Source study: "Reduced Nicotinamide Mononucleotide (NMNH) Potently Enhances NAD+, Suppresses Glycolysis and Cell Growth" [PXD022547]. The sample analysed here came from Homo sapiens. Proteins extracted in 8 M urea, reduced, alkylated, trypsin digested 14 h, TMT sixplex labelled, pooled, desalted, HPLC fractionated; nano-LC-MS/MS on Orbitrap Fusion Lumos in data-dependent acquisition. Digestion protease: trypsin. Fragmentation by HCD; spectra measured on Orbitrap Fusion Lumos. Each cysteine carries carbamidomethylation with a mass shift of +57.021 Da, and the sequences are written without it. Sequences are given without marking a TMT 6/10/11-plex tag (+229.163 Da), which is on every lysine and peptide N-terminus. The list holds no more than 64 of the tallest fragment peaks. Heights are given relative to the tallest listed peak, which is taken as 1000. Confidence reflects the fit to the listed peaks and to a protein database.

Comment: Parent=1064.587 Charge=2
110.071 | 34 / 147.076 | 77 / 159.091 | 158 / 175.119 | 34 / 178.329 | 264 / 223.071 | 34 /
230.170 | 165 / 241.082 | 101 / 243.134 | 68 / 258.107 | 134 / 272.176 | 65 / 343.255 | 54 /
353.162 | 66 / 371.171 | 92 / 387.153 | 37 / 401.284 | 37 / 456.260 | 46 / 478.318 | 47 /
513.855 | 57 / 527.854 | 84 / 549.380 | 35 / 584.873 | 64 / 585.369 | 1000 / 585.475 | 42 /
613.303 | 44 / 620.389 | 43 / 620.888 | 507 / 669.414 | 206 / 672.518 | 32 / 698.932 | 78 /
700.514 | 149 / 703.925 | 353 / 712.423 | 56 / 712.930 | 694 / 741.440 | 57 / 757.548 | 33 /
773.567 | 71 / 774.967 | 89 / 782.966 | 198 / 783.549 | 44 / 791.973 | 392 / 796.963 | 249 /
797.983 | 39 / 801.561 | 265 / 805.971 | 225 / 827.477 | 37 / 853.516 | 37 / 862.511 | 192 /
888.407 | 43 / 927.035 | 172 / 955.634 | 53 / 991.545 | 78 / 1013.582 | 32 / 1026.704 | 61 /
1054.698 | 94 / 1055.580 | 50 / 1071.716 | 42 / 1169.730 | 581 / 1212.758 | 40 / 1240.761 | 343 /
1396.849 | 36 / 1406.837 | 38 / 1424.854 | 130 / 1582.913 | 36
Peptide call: LKTPGVDAPSWLEEQ
Probability correct: 99%
Could also be: none found
PTMs: only the fixed ones; Theoretical neutral mass: 2127.1618 Da; Explained intensity: 75%; Cleavages seen: 13 of 14; Precursor neutral mass: 2127.159 Da; Residues the ladder does not order: P4-G5
Fragment matches:
| m/z | ion |
|---|---|
| 585.369 | b7(2+) |
| 712.930 | b10(2+) |
| 1169.730 | b7 |
| 620.888 | b8(2+) |
| 703.925 | b10-H2O(2+) |
| 1240.761 | b8 |
| 801.561 | b3 |
| 796.963 | b11-H2O(2+) |
| 805.971 | b11(2+) |
| 669.414 | b9(2+) |
| 862.511 | b12(2+) |
| 927.035 | b13(2+) |
| 230.170 | tag ion |
| 159.091 | imm W |
| 700.514 | b2 |
| 258.107 | y2-H2O |
| 1424.854 | b10 |
| 1054.698 | b6 |
| 371.171 | int(PSW) |
| 991.545 | b14(2+) |
| 147.076 | y1 |
| 773.567 | a3 |
| 243.134 | int(LE) |
| 353.162 | int(PSW-H2O) |
| 1026.704 | a6 |
| 343.255 | b1 |
| 955.634 | b5 |
| 1055.580 | parent-H2O(2+) |
| 783.549 | b3-H2O |
| 613.303 | int(PSWLE) |
| 888.407 | y7 |
| 1406.837 | b10-H2O |
| 387.153 | y3-H2O |
| 1396.849 | a10 |
| 672.518 | a2 |